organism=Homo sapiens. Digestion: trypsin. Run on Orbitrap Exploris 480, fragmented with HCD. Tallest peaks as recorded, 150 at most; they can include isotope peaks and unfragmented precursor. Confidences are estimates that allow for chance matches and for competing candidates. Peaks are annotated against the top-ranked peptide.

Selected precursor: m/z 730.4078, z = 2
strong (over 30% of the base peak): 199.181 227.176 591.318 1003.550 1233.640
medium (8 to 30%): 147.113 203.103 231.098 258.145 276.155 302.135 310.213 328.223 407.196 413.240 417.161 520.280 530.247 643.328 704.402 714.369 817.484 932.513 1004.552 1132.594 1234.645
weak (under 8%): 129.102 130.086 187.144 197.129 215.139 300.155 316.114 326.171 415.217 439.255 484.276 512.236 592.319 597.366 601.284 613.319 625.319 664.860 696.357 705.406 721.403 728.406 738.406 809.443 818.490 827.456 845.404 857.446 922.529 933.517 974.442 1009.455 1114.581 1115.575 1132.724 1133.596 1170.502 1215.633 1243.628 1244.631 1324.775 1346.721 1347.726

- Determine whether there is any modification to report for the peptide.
  None.

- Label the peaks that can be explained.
    147.113 y1
  276.155 y2
  407.196 y3
  520.280 y4
  591.318 y5
  704.402 y6
  817.484 y7
  932.513 y8
  1003.550 y9
  1132.594 y10
  1233.640 y11
  1346.721 y12
  227.176 b2
  328.223 b3
  643.328 b6
  129.102 y1-H2O
  130.086 y1-NH3
  258.145 y2-H2O
  1114.581 y10-H2O
  1215.633 y11-H2O
  664.860 y12-H2O++
  310.213 b3-H2O
  439.255 b4-H2O
  625.319 b6-H2O
  738.406 b7-H2O
  922.529 b9-H2O
  199.181 a2
  721.403 precursor-H2O++
  187.144 LT-CO internal
  197.129 LT-H2O internal
  203.103 TE-CO internal
  215.139 LT internal
  231.098 TE internal
  300.155 ADL internal
  302.135 TEA internal
  316.114 EAD internal
  413.240 ADLI internal
  415.217 LTEA internal
  417.161 TEAD internal
  592.319 y5 iso1
  705.406 y6 iso1
  818.490 y7 iso1
  933.517 y8 iso1
  1004.552 y9 iso1
  1115.575 y10-H2O iso1
  1133.596 y10 iso1
  1234.645 y11 iso1
  1347.726 y12 iso1

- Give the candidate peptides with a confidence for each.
  - LLTEADLIALMEK - 99%

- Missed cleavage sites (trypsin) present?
  No.

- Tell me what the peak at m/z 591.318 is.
  The ion at m/z 591.318 is y5, corresponding to the last 5 residues (ALMEK), charge 1+.

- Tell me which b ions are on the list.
  b2, b3 and b6.